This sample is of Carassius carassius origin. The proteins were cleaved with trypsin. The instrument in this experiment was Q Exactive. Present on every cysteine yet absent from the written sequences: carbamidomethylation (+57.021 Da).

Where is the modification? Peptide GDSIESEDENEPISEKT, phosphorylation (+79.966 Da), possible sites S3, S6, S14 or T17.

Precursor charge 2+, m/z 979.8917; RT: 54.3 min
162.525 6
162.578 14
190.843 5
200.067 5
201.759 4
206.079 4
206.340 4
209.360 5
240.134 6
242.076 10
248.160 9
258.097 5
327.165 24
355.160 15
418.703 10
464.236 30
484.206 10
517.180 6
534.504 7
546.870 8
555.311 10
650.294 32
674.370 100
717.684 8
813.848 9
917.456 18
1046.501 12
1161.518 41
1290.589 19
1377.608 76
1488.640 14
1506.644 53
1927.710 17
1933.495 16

The modification is assigned to S3: GDS[+79.9663]IESEDENEPISEKT. Compatible with y12+ at 1377.608 and y13+ at 1506.644: S3. Not compatible: S6. Placement on S3 fits y6+ at 674.370, y12+ at 1377.608 and y13+ at 1506.644; placement on S14 does not. A modification at S3 accounts for y6+ at 674.370, y12+ at 1377.608 and y13+ at 1506.644, whereas one at T17 does not.

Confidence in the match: 0.99
Assigned peaks: 248.160 [y2+] | 464.236 [y4+] | 674.370 [y6+] | 917.456 [y8+] | 1046.501 [y9+] | 1161.518 [y10+] | 1290.589 [y11+] | 1377.608 [y12+] | 1506.644 [y13+] | 1488.640 [y13-H2O+] | 242.076 [b3-H3PO4+] | 355.160 [b4-H3PO4+] | 484.206 [b5-H3PO4+] | 555.311 [int PISEK]